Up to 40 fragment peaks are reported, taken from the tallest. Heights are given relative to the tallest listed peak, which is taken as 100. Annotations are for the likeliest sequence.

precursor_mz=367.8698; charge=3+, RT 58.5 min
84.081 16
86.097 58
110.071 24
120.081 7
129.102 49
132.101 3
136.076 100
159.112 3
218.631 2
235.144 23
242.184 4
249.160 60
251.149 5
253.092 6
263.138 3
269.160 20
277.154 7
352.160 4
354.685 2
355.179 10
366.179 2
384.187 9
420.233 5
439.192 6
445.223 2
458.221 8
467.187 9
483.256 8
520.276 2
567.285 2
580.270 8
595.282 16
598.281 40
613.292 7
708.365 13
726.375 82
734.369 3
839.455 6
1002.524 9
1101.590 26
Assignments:
- y1, 132.101
- y2, 269.160
- y3, 384.187
- y4, 483.256
- y5, 598.281
- y6, 726.375
- y7, 839.455
- y7(2+), 420.233
- y8, 1002.524
- b2, 263.138
- y2-H2O, 251.149
- y3-H2O, 366.179
- y5-H2O, 580.270
- y6-H2O, 708.365
- y6-H2O(2+), 354.685
- y6-NH3(2+), 355.179
- a2, 235.144
- precursor, 1101.590
- internal IK, 242.184
- internal YI-CO, 249.160
- internal DH, 253.092
- internal YI, 277.154
- internal VDH, 352.160
- internal KDVD, 458.221
- internal DVDH, 467.187
- internal YIKD, 520.276
- K-NH3 immonium, 84.081
- L/I immonium, 86.097
- H immonium, 110.071
- Y immonium, 136.076
Suggested sequence: VYIKDVDHL (confidence 99%)
Precursor mass error: +0.9 ppm
Bonds covered: 8 of 8
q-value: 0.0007
From protein: Ubiquitin carboxyl-terminal hydrolase 40 (USP40, Q9NVE5)
Species: Homo sapiens
Residues the ladder does not order: none

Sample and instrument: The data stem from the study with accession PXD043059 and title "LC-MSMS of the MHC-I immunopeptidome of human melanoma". Origin (species): Homo sapiens. Conditions of this sample: extract: MHC class I immunoprecipitated peptides. A protease was not used on the sample before the peptides were measured. Source instrument: orbitrap.